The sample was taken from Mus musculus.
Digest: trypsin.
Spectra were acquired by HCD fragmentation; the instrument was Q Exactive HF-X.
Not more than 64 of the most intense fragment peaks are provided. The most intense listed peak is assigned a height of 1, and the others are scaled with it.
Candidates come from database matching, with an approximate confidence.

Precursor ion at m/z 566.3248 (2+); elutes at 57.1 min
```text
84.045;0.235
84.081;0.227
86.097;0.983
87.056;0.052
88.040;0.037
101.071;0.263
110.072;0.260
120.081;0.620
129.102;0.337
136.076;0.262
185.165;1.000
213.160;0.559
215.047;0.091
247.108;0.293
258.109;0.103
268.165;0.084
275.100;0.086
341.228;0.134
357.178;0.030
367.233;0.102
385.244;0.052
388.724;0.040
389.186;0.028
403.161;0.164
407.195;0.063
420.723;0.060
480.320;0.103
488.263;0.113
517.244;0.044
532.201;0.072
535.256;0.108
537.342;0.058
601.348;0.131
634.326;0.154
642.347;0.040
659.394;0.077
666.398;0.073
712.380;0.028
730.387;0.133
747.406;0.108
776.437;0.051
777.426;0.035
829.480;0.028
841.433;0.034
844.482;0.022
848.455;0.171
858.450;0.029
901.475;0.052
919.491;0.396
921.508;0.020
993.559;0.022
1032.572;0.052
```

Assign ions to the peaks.
407.195 is y3 +EMK, 535.256 is y4 +Q, 634.326 is y5 +V, 747.406 is y6 +L, 848.455 is y7 +T, 919.491 is y8 +A, 1032.572 is y9 +L, 213.160 is b2 +VL, 385.244 is b4 +AT, 129.102 is y1-H2O, 389.186 is y3-H2O, 517.244 is y4-H2O, 901.475 is y8-H2O, 367.233 is b4-H2O, 480.320 is b5-H2O, 185.165 is a2, 258.109 is int. QE, 357.178 is int. VQE, 84.045 is imm E-H2O, 84.081 is imm K-NH3, 86.097 is imm L/I, 101.071 is imm Q

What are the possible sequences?
VLATLVQEMK
Probability correct: 0.99
Could also be: nothing close